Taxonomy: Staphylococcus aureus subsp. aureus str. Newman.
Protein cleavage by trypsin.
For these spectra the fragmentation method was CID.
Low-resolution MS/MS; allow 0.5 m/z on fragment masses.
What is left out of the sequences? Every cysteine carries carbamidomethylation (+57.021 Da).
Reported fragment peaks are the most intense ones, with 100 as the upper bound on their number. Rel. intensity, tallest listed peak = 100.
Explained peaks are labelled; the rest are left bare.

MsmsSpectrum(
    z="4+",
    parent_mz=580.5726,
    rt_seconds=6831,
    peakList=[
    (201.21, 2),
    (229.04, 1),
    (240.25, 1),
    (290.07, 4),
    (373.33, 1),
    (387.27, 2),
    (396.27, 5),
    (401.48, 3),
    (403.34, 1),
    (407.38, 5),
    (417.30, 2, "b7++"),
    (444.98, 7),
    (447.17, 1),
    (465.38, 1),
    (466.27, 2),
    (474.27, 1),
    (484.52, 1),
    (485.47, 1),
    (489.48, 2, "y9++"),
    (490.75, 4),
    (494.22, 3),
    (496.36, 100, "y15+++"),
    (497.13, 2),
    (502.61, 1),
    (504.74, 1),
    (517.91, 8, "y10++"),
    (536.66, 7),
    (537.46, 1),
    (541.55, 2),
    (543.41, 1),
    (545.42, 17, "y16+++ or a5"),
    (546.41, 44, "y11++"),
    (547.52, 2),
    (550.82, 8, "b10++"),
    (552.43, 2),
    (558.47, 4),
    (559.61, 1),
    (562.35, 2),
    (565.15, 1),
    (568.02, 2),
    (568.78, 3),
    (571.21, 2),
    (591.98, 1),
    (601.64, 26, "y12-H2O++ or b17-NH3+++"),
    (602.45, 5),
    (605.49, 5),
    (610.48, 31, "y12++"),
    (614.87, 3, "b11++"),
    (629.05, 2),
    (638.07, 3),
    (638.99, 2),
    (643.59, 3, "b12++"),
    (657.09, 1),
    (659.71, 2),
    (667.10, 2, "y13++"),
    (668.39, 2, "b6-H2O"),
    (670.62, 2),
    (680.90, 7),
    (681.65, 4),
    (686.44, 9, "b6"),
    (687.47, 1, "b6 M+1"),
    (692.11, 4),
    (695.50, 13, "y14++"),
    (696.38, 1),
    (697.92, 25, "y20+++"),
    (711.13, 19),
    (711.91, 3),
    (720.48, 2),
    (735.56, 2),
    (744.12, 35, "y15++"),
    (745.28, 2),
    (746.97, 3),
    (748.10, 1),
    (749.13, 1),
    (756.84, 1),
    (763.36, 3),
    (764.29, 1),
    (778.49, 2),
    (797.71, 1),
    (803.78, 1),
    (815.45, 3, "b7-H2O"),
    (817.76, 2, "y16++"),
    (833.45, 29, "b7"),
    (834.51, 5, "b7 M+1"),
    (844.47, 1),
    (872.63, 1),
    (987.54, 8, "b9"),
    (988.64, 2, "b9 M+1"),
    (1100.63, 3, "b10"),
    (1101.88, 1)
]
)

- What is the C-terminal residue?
  K, that is, lysine.

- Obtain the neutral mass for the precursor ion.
  Subtract 1.00728 from the m/z and multiply the result by 4: 2318.261 Da.

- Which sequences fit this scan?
  - DIDKTIFPGIQGGPLEHVIAAK, almost certain

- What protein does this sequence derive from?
  Serine hydroxymethyltransferase (glyA, A6QIV7), residues 245 to 266.

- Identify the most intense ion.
  Identity of m/z 496.36: y15+++ - the last 15 residues (PGIQGGPLEHVIAAK), charge 3+.

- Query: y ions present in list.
  y9, y10, y11, y12, y13, y14, y15, y16 and y20.

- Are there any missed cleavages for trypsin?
  The peptide has 1, after K4.